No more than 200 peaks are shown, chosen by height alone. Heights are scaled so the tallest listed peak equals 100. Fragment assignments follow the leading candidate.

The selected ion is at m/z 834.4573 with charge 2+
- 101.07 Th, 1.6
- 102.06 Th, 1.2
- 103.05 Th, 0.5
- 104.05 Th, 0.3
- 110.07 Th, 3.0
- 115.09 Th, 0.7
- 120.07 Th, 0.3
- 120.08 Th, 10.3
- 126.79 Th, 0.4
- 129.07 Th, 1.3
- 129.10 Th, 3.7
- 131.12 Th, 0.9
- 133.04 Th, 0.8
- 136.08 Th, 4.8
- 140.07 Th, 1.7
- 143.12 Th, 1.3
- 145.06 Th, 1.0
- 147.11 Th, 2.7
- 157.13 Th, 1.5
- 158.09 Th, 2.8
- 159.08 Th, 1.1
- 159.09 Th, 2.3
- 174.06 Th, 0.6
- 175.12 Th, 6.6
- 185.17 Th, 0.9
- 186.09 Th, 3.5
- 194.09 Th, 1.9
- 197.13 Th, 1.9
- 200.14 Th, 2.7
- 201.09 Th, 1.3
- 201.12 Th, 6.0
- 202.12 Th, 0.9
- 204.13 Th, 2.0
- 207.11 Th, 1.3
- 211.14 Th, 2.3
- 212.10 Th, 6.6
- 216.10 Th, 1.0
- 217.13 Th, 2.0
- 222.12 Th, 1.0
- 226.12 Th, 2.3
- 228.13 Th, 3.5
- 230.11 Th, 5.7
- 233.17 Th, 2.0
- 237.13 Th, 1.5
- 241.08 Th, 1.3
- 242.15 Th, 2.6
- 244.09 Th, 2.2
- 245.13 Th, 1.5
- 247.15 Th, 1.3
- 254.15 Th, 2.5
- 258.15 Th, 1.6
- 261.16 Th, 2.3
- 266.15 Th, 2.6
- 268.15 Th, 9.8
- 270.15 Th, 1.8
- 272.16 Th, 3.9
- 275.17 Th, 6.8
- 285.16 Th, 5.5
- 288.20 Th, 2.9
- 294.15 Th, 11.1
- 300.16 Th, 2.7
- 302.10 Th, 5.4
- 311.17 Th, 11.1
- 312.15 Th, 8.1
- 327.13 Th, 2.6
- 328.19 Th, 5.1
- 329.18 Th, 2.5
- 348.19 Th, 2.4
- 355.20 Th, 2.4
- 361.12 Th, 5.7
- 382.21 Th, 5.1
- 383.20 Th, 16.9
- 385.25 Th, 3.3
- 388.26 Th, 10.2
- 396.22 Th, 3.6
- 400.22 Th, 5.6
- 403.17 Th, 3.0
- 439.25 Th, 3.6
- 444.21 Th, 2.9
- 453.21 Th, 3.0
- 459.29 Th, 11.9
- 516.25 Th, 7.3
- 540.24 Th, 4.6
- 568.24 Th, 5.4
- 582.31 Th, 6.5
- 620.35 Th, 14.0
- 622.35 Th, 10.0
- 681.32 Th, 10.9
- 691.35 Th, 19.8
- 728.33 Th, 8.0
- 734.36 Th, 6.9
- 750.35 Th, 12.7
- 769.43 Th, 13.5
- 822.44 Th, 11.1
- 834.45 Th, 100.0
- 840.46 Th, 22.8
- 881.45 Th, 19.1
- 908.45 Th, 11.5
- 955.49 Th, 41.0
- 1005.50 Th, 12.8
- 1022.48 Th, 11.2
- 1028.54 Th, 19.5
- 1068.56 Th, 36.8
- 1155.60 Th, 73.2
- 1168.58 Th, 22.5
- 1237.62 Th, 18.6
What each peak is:
147.11 → y1 +K
204.13 → y2 +G
275.17 → y3 +A
388.26 → y4 +L
459.29 → y5 +A
622.35 → y6 +Y
769.43 → y7 +F
840.46 → y8 +A
955.49 → y9 +D
1068.56 → y10 +L
1155.60 → y11 +S
230.11 → b2 +QT
329.18 → b3 +V
400.22 → b4 +A
129.10 → y1-18
258.15 → y3-17
212.10 → b2-18
311.17 → b3-18
312.15 → b3-17
382.21 → b4-18
383.20 → b4-17
1028.54 → b10-18
101.07 → a1
202.12 → a2
129.07 → internal AG
201.12 → internal TV
242.15 → internal LAG
300.16 → internal LDA
348.19 → internal YAL
120.08 → imm. F
136.08 → imm. Y
Sequence: QTVALSLDAFYALAGK
Assignment confidence: very strong
Runners-up: none close
Monoisotopic mass: 1666.8930 Da; Error: +4.2 ppm; Bonds covered: 14 of 15; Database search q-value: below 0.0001; Protein's organism: Toxoplasma gondii; Neutral mass: 1666.900 Da

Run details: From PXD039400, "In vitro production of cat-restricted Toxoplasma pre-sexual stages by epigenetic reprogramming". Organisms in this study: Homo sapiens and Toxoplasma gondii RH. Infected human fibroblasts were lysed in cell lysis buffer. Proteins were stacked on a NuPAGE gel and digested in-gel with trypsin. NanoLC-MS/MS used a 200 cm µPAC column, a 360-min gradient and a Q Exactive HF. Proteins were cut into peptides with trypsin. Acquisition instrument: Q Exactive HF.